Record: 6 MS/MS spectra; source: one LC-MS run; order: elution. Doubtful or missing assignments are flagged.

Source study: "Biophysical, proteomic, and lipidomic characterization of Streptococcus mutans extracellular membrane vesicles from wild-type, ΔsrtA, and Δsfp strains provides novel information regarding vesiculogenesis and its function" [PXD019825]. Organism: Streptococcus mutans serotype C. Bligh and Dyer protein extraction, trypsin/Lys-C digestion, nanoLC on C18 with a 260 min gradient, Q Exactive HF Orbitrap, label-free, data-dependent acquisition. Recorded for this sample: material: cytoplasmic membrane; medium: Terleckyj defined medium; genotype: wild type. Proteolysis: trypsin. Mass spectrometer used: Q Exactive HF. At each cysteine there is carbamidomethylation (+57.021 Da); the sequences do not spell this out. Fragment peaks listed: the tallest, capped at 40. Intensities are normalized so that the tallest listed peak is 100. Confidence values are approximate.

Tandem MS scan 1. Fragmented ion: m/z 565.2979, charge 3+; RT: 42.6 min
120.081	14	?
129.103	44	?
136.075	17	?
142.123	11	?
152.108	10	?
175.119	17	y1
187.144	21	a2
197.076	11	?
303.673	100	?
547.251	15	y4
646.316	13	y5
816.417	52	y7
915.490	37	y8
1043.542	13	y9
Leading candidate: LTEIGHQVGLVNEER
Est. probability: 0.90
Calculated mass: 1692.8795 Da
Precursor error: -4.5 ppm
Cleavages seen: 6 of 14
Measured neutral mass: 1692.872 Da

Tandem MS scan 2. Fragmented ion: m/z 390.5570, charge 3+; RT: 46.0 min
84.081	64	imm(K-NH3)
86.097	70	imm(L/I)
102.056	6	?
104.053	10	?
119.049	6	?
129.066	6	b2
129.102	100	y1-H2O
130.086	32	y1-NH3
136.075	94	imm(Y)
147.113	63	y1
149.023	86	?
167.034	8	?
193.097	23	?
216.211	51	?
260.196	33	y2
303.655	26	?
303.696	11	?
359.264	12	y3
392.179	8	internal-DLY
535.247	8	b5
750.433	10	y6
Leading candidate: AGYKDLYVLK
Est. probability: 0.99
Calculated mass: 1168.6492 Da
Precursor error: -0.0 ppm
Cleavages seen: 6 of 9
Measured neutral mass: 1168.649 Da

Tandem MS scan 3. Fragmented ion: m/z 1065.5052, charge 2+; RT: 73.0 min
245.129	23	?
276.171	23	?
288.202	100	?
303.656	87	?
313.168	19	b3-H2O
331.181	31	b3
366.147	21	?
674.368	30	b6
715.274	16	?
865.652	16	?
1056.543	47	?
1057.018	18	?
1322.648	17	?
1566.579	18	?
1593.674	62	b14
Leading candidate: KAMPFVNQNDDDAFKIYN
Est. probability: 0.60
Measured neutral mass: 2128.996 Da

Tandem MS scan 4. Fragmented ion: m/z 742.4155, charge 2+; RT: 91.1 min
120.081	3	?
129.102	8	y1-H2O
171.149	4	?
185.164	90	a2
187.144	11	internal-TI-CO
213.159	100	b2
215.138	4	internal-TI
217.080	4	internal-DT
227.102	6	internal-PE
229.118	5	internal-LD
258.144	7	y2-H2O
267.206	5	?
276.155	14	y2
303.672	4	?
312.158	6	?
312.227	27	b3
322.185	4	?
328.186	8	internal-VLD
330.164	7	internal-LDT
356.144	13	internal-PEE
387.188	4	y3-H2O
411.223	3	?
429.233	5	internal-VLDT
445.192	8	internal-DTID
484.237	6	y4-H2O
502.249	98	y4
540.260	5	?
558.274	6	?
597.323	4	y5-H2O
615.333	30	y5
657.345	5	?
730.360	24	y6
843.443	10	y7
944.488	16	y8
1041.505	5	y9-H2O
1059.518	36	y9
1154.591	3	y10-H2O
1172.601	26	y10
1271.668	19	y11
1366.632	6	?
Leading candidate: LVVLDTIDLPEEK
Est. probability: 0.99
Calculated mass: 1482.8181 Da
Precursor error: -1.1 ppm
Cleavages seen: 9 of 12
Measured neutral mass: 1482.816 Da

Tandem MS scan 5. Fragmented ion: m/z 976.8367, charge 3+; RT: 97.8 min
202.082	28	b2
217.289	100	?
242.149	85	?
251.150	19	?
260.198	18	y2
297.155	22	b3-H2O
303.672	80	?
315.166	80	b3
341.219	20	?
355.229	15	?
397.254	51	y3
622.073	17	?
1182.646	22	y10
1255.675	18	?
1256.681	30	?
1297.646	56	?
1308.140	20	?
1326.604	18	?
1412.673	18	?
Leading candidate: NSLYLTMLGHDVTSVDTNEQSLIHLK
Est. probability: 0.60
Measured neutral mass: 2927.488 Da

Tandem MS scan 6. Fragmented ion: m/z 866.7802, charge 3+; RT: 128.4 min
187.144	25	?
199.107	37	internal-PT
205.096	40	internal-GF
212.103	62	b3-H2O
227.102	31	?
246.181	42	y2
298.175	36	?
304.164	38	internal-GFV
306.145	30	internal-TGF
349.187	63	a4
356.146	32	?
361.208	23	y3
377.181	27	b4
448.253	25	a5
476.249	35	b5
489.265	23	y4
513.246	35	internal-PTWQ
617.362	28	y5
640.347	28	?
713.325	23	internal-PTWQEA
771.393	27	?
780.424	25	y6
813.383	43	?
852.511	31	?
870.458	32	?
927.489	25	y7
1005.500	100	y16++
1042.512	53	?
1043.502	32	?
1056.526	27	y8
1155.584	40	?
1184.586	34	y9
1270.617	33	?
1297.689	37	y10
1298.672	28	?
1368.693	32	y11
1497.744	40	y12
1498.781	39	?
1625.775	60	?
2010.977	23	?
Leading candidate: ATGFVIPTWQEALQEFYKQDVK
Est. probability: 0.99
Calculated mass: 2597.3166 Da
Precursor error: +0.8 ppm
Cleavages seen: 14 of 21
Measured neutral mass: 2597.319 Da